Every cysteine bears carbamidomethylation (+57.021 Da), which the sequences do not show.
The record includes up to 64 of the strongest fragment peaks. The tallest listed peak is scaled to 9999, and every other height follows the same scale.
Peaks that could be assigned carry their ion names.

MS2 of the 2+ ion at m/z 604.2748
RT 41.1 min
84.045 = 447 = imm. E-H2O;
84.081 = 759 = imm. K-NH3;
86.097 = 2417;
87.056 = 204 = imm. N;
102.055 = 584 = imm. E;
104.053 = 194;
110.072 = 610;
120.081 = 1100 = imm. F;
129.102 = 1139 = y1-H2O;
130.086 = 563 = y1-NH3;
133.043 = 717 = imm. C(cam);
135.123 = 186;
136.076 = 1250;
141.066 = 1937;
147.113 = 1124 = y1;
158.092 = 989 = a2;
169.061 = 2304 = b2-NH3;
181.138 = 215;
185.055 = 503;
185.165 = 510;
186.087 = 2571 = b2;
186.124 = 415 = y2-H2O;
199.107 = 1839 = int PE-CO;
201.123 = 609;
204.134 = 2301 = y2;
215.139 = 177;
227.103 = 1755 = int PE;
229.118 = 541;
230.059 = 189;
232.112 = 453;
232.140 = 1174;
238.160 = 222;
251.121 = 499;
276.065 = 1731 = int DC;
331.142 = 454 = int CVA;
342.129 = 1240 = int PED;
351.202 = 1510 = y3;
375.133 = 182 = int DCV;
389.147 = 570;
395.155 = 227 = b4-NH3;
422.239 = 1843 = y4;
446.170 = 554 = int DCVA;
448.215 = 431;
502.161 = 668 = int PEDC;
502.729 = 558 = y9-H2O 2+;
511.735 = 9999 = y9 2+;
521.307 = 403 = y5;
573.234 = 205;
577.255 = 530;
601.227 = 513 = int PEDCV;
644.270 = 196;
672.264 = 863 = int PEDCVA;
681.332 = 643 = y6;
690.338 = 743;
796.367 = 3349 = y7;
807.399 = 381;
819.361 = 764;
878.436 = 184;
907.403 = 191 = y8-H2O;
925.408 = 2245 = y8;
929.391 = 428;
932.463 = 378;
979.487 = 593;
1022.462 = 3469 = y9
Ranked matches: {"ANPEDCVAFGK": "99%"}
Molecular formula: C51H78N14O18S
Theoretical neutral mass: 1206.5339 Da
Precursor mass error: +0.9 ppm
Matched intensity: 74%
Protein match: Microsomal glutathione S-transferase 1 (MGST1, P10620)
Protein's organism: Homo sapiens
Residues the ladder does not order: A1-N2

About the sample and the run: Origin (species): Homo sapiens. Note that fragmentation was by HCD.